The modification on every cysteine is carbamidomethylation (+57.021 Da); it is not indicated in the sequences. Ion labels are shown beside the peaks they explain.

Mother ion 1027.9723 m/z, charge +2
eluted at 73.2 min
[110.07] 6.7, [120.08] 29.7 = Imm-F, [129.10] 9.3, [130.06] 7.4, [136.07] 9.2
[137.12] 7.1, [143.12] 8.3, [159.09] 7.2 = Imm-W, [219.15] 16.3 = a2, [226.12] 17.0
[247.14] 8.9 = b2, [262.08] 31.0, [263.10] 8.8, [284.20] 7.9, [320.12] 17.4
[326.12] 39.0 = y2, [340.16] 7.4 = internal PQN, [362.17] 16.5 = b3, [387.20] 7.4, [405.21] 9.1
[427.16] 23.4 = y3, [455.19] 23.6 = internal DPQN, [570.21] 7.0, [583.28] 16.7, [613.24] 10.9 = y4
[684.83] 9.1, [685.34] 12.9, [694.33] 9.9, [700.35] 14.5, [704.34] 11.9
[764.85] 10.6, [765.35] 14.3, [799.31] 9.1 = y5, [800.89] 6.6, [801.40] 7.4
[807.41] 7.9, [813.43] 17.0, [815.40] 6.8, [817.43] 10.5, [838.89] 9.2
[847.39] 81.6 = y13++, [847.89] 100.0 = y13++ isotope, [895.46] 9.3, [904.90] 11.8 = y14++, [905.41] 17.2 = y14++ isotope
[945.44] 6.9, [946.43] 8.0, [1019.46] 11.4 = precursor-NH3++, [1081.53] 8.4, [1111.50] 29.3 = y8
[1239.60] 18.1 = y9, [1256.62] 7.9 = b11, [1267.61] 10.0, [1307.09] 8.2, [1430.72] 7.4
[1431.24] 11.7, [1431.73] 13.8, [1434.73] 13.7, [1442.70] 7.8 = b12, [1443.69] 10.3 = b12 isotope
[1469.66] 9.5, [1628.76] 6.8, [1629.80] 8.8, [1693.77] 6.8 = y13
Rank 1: VFDPQNDKPSKWWTCF
Posterior probability: 0.99
Calculated monoisotopic mass: 2053.9356 Da
Precursor mass error: -2.7 ppm
Cleavages seen: 8 of 15
Source protein: Actin-related protein 2/3 complex subunit 3 (ARPC3, O15145)
Protein positions: 148-163
Taxon: Homo sapiens
Order not shown by the fragments: V1-F2, P4-D7, P9-K11, C15-F16

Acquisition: The biological material was derived from Homo sapiens. The sample: extract: whole proteome; method: triplex SILAC (light/medium/heavy), basic reversed-phase fractionation, Q Exactive; silac mix: light lenalidomide 1 uM, medium lenalidomide 10 uM, heavy DMSO; fraction: 22. How were the ions fragmented? By HCD.